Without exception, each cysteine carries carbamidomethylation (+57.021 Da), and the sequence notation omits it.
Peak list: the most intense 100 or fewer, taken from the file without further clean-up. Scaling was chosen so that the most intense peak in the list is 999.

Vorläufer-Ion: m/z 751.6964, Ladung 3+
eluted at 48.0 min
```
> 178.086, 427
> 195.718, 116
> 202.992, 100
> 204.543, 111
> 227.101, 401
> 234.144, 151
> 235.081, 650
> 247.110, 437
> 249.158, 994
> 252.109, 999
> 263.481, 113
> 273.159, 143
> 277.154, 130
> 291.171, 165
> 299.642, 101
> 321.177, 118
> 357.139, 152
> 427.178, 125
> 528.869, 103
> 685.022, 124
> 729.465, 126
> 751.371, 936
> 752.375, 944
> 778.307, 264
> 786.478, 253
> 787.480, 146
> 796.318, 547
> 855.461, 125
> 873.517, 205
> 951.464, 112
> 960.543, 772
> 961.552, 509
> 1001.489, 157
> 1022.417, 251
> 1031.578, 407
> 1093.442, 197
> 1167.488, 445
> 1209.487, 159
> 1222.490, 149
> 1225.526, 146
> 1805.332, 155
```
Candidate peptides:
  NHPGSDTSPEAEASSGGGGVALKK	probable
PTMs: none; Theoretical neutral mass: 2252.0669 Da; Precursor mass error: +0.2 ppm; Intensity explained: 53%; Protein: Large neutral amino acids transporter small subunit 2 (Slc7a8, Q9QXW9); Location: 14-37; Neutral mass: 2252.067 Da; Order taken from the database: N1-H2, P3-S5, D6-S8, P9-E10, G17-K24
What each peak is:
y8: 729.465
y9: 786.478
y10: 873.517
y11: 960.543
y12: 1031.578
y22++: 1001.489
b2: 252.109
b5++: 247.110
b8: 796.318
b10: 1022.417
b11: 1093.442
b12: 1222.490
b2-NH3: 235.081
b8-H2O: 778.307
PE internal: 227.101
PGSD internal: 357.139
PEAE internal: 427.178
y9 iso1: 787.480
y11 iso1: 961.552

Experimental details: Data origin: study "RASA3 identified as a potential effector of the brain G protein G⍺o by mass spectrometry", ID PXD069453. Sample species: Mus musculus. Sample conditions: material: whole brain lysate immunoprecipitate; treatment: anti-Gαo IP, GDP; dose: 100 µM nucleotide; extract: gel plug in-gel tryptic digest. Digestion was done with trypsin. The fragmentation method was HCD, and the measurements were made on Q Exactive Plus.